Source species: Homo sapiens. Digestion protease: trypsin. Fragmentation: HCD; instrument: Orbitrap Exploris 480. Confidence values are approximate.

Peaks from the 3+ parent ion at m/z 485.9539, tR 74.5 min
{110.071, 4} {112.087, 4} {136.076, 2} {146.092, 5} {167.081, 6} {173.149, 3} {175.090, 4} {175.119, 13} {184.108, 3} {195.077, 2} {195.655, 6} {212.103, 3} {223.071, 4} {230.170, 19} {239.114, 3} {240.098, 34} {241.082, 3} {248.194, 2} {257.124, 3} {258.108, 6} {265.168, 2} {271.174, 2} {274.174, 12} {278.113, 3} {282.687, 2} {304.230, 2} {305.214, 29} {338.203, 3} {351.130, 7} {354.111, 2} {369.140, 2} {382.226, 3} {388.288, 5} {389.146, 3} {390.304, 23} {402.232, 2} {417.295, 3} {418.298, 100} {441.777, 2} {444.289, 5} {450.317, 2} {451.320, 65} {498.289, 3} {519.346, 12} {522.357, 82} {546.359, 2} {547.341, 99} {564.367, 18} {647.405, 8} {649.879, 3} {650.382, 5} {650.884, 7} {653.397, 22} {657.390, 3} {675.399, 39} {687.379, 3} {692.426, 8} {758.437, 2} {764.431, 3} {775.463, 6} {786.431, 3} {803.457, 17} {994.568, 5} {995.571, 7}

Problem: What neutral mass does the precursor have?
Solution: Mass (neutral) 1454.840 Da, computed as (m/z − 1.00728) × 3.

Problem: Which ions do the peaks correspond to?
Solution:
- y1, 451.320
- y2, 522.357
- y3, 653.397
- b1, 418.298
- b2, 547.341
- b3, 675.399
- b4, 803.457
- y4-NH3, 764.431
- b3-H2O, 657.390
- b4-NH3, 786.431
- a1, 390.304
- a2, 519.346
- a3, 647.405
- a4, 775.463
- internal EQ-H2O, 240.098
- internal QQ, 257.124
- internal EQ, 258.108
- tag ion, 305.214

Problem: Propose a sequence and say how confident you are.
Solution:
- (tmtpro)-LEQQMAK(tmtpro) | 0.99

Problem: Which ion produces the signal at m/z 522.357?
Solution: Peak m/z 522.357 -> y2: the last 2 residues (AK), charge 1+.

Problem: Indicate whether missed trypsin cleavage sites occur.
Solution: Zero.

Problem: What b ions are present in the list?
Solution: b1, b2, b3 and b4.

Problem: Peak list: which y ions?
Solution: y1, y2 and y3.